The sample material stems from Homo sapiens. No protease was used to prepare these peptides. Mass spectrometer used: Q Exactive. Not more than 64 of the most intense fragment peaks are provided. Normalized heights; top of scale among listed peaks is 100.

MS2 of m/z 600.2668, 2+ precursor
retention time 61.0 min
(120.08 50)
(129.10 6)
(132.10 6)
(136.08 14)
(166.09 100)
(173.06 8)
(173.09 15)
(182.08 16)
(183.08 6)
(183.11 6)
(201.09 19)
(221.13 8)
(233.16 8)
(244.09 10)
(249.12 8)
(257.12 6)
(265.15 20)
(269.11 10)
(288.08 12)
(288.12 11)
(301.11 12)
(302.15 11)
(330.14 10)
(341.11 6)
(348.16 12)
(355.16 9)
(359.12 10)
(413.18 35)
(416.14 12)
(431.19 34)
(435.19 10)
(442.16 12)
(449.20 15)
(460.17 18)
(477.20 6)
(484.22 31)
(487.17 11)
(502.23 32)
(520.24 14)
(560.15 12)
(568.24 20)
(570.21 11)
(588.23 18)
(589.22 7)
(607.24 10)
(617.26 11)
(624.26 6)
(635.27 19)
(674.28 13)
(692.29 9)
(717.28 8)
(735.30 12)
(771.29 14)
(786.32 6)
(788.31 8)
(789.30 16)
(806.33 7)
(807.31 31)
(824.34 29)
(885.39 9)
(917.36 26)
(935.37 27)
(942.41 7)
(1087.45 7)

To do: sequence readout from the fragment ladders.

The neutral mass calculated from the precursor m/z 600.2668 and charge 2+ is 1198.519 Da.

b-ion series, N-terminus onward, starting at 1.007 (a proton):
b2 201.09: +200.08 = a gap that fits A + E (order open)
b3 348.16: +147.07 = F
b4 449.20: +101.04 = T
b5 520.24: +71.04 = A
b6 635.27: +115.03 = D
b7 692.29: +57.02 = G
b8 807.31: +115.02 = D
b9 935.37: +128.06 = Q
Last b ion to MH+ minus water: 246.15 = a gap that fits F + V (order open)

These singly charged ions give only part of the sequence: <200.08>FTADGDQ<246.15>.

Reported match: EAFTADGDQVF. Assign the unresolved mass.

- EA: calculated 200.080, observed 200.08
- VF: calculated 246.137, observed 246.15
Calculated mass 1198.514 Da; observed 1198.519 Da.

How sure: near certain, 99%
What each peak is: 166.09: y1, 173.06: internal DG, 173.09: a2, 183.08: b2-H2O, 201.09: b2, 221.13: internal FT-CO, 244.09: internal DQ, 249.12: internal FT, 265.15: y2, 288.08: internal DGD, 288.12: internal TAD, 301.11: internal GDQ, 330.14: b3-H2O, 348.16: b3, 359.12: internal ADGD, 416.14: internal DGDQ, 431.19: b4-H2O, 435.19: internal FTAD, 449.20: b4, 502.23: b5-H2O, 520.24: b5, 617.26: b6-H2O, 635.27: b6, 674.28: b7-H2O, 692.29: b7, 789.30: b8-H2O, 807.31: b8, 917.36: b9-H2O, 935.37: b9